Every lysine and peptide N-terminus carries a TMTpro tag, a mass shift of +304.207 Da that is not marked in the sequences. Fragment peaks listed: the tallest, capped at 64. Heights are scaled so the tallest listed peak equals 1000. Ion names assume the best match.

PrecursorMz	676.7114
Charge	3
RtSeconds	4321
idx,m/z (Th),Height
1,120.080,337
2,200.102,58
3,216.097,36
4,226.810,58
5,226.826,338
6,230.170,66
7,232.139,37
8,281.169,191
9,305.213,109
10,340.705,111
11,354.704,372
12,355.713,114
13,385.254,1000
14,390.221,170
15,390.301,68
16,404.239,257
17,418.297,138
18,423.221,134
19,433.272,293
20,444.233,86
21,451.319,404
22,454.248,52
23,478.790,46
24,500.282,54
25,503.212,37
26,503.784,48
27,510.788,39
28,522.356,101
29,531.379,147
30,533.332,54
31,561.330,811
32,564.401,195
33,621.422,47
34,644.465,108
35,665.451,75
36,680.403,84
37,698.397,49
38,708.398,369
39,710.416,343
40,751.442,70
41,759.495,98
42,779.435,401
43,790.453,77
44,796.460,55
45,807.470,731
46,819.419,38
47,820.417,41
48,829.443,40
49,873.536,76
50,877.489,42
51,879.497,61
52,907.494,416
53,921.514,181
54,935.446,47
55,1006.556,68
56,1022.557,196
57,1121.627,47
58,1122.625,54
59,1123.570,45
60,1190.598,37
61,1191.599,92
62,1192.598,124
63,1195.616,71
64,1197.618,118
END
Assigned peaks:
ion	m/z
y3	385.254
y4	500.282
y6	710.416
y6²⁺	355.713
y7	807.470
y7²⁺	404.239
y8	921.514
y9	1022.557
y10	1121.627
b1	433.272
b2	561.330
b3	708.398
b4	779.435
b5	907.494
b6	1006.556
a2	533.332
a3	680.403
a4	751.442
a5	879.497
AQ internal	200.102
TN internal	216.097
PPID internal	423.221
imm. F	120.080
cleaved tag	305.213
y10 13C	1122.625
Assignment: QQFAQVTNPPIDPLR (prob. 99%)
Modified residues: only the fixed ones
Formula: C85[13C]7H147N23[15N]2O26
Theoretical neutral mass: 2027.1125 Da
Mass error: -0.0 ppm
Matched intensity: 61%
Cleavages seen: 11 of 14
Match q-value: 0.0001
Measured neutral mass: 2027.112 Da
Stretches of unproven order: P10-I11, P13-R15

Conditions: Protease: trypsin. Instrument: Orbitrap Fusion Lumos.